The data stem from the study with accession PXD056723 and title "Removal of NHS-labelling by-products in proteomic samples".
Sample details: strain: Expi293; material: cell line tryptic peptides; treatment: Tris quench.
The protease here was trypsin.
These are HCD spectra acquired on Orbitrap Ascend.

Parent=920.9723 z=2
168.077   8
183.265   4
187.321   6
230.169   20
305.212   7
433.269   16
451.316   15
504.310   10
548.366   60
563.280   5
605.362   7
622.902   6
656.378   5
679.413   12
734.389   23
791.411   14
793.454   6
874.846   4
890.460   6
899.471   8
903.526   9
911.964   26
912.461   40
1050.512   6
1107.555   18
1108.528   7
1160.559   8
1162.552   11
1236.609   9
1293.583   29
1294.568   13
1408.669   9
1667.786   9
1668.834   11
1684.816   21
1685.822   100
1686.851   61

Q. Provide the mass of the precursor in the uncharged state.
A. 1839.930 Da, obtained as 2 × (m/z − 1.00728).

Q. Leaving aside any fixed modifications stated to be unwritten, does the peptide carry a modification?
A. Yes - a TMTpro tag on the N-terminus, carbamidomethylation on C7 and a TMTpro tag on K11.

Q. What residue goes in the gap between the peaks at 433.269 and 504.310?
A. Peak-to-peak difference 71.041; matches alanine (A), residue mass 71.037.

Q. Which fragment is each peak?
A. tag ion = 305.212, b1 = 433.269, y1 = 451.316, b2 = 504.310, y2 = 548.366, b3 = 605.362, y3 = 679.413, b4 = 734.389, b5 = 791.411, y4 = 793.454, p-H2O 2+ = 911.964, p-NH3 2+ = 912.461, y7 = 1107.555, b8 = 1162.552, y8 = 1236.609, b9 = 1293.583, y10 = 1408.669

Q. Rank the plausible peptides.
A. [TMTpro]-QATEGPC[Carbamidomethyl]NMPK[TMTpro]
Confidence: 99%

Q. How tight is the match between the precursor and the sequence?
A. With a calculated m/z of 920.9807, the error comes to -9.1 ppm.